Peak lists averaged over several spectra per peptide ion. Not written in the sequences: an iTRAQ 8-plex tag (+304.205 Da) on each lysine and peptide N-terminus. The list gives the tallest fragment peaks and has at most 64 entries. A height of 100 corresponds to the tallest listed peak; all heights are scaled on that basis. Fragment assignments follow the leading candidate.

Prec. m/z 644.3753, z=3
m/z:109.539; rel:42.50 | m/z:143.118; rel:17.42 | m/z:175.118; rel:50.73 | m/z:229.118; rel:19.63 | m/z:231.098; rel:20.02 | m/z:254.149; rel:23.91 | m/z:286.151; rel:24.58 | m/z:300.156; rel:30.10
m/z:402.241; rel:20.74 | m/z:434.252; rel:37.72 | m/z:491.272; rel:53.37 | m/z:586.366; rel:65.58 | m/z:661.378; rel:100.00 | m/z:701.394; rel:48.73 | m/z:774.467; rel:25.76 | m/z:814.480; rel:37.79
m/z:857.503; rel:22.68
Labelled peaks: 175.118 (y1 +R) | 402.241 (y3 +VQ) | 586.366 (y5 +AI) | 701.394 (y6 +D) | 814.480 (y7 +L) | 434.252 (b1 +E) | 491.272 (b2 +G) | 661.378 (b4 +IG) | 774.467 (b5 +I) | 286.151 (y2-NH3) | 857.503 (b6-H2O) | 229.118 (int(LD)) | 231.098 (int(TE)) | 300.156 (int(LDA))
Match: EGIGITEILDAIVQR 99%
Modified residues: only the fixed ones; Formula: C78[13C]7H147N22[15N]O27; Share of listed intensity explained: 87%; Cleavages seen: 9 of 14; From protein: Translation factor GUF1 homolog, chloroplastic (At5g08650, Q9FNM5); Residues: 246-260

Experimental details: Sample source (organism): Arabidopsis thaliana. Fragmentation by HCD.